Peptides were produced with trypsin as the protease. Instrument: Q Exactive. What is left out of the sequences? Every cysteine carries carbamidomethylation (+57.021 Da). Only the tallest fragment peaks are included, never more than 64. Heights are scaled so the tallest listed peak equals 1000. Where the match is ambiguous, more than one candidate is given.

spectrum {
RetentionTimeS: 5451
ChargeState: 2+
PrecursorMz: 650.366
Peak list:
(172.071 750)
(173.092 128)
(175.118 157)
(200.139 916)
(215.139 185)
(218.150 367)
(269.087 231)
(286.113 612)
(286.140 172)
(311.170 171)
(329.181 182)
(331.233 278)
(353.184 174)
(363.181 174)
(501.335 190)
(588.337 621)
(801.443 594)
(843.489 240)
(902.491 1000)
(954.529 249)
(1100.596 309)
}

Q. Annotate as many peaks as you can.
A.
m/z 218.150: y2
m/z 331.233: y3
m/z 501.335: y5
m/z 843.489: y9
m/z 1100.596: y11
m/z 200.139: b2
m/z 329.181: b3
m/z 954.529: y10-NH3
m/z 311.170: b3-H2O
m/z 286.140: GLD internal

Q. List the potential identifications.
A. AKEQGGLDGLLAK
Match probability: 0.99

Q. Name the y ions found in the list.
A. y2, y3, y5, y9 and y11.

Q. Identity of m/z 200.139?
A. m/z 200.139 represents b2, namely the first 2 residues (AK), charge 1+.